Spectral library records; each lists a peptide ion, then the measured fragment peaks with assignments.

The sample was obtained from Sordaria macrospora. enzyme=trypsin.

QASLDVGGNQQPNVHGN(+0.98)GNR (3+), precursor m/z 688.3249
[
154.095: 3
155.081: 8
172.108: 13 [a2]
173.128: 4 [internal SL-CO]
175.118: 2 [y1]
182.092: 4 [b2-H2O]
183.076: 4 [b2-NH3]
187.106: 2
200.102: 12 [b2]
201.124: 4 [internal SL]
212.102: 3 [internal PN]
229.092: 2 [internal GGN]
239.114: 2
243.108: 3 [internal NQ]
246.121: 2
269.124: 6 [b3-H2O]
270.108: 2 [b3-NH3]
287.133: 3 [b3]
316.151: 15 [internal SLD]
328.150: 2 [y6++]
337.107: 2
337.187: 5
340.123: 3
346.182: 28 [y3]
355.198: 7
357.151: 4 [internal GGNQ]
365.180: 3
382.207: 2 [b4-H2O]
383.193: 6 [b4-NH3]
443.194: 4
461.210: 9 [y4]
468.184: 4
497.236: 8 [b5-H2O]
498.221: 16 [b5-NH3]
518.230: 24 [y5]
594.267: 3
596.300: 4 [b6-H2O]
653.324: 2 [b7-H2O]
655.291: 30 [y6]
668.813: 2
676.976: 3
682.657: 13 [parent-NH3+++]
717.309: 5
725.325: 8 [y14++]
725.829: 16
754.359: 4 [y7]
766.843: 2
771.346: 2
774.869: 2 [y15++]
775.360: 8
824.376: 2
832.874: 8
868.398: 2 [y8]
924.418: 2
932.927: 6
948.434: 4 [y9-NH3]
952.430: 2
965.452: 100 [y9]
1076.478: 11 [y10-NH3]
1080.498: 4 [b11-H2O]
1093.519: 4 [y10]
1204.539: 8 [y11-NH3]
1450.660: 2
1616.342: 2
]
Confidence in the match: confident, 98%

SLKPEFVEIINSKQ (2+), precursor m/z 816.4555
[
129.102: 100
130.050: 2 [y1-NH3]
132.081: 1
136.076: 2
147.077: 4 [y1]
147.113: 1
173.128: 9 [a2]
175.120: 1
198.125: 2 [internal SK-H2O]
201.123: 2 [b2]
216.112: 2
216.135: 6 [internal SK]
226.155: 1 [internal KP]
227.101: 3 [internal PE]
242.186: 2 [internal LK]
244.107: 3
275.171: 6 [y2]
312.167: 2 [internal NSK-H2O]
313.152: 3
315.167: 1 [internal INS]
329.220: 2 [b3]
330.177: 4 [internal NSK]
362.203: 5 [y3]
374.171: 5 [internal PEF]
445.249: 2
473.242: 5 [internal PEFV]
476.245: 8 [y4]
555.316: 2 [b5]
589.331: 8 [y5]
601.335: 2
602.279: 10 [internal PEFVE]
634.364: 2
652.351: 2 [y11++]
687.375: 3
702.409: 6 [y6]
709.427: 3
715.367: 16 [internal PEFVEI]
716.398: 10 [y12++]
801.455: 4 [b7]
814.433: 4 [y7-NH3]
828.452: 8
831.454: 6 [y7]
843.464: 4
844.489: 3
878.429: 5
930.508: 10 [b8]
942.498: 4
956.548: 3
1016.543: 4
1017.531: 4
1029.528: 4
1043.579: 8 [b9]
1077.594: 6 [y9]
1140.604: 2
1156.656: 7 [b10]
1157.617: 9
1186.654: 2
1187.657: 2
1206.650: 3 [y10]
1270.701: 5 [b11]
1285.694: 5 [y11-H2O]
1286.659: 7 [y11-NH3]
1303.694: 71 [y11]
1357.723: 4 [b12]
]
Confidence in the match: confident, 99%